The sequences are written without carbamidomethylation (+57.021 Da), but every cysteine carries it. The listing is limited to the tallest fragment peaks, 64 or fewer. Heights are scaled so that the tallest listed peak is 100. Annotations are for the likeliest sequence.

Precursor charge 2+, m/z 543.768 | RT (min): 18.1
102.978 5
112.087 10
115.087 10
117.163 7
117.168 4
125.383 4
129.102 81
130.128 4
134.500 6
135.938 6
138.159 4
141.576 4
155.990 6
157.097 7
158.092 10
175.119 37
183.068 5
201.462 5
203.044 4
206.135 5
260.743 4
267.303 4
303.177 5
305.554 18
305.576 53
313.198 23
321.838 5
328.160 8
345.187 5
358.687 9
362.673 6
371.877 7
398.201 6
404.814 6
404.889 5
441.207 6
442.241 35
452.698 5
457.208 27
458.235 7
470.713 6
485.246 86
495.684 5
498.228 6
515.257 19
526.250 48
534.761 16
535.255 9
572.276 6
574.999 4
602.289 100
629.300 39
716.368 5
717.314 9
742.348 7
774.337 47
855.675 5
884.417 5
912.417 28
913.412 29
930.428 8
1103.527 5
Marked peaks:
602.289	y6
485.246	b5
129.102	a2
774.337	y8
629.300	b7
175.119	y1
913.412	y9-NH3
912.417	b10
457.208	y9-NH3²⁺
313.198	b3
515.257	y5
534.761	precursor-H2O²⁺
112.087	immonium R-NH3
158.092	y1-NH3
717.314	y7
535.255	precursor-NH3²⁺
328.160	y3-NH3
157.097	b2
742.348	b8
458.235	y4
498.228	y5-NH3
441.207	y4-NH3
362.673	b8-H2O²⁺
572.276	b6
884.417	a10
345.187	y3
Call: GVRGDSGP(ox)P(ox)GR
Reliability: 0.75
Not ruled out: n/a
Precursor neutral mass: 1085.521 Da

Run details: Source organism: Mus musculus. Recorded for this sample: treatment: pulsed SILAC heavy lysine diet. Proteolysis: trypsin. Fragmentation used: HCD.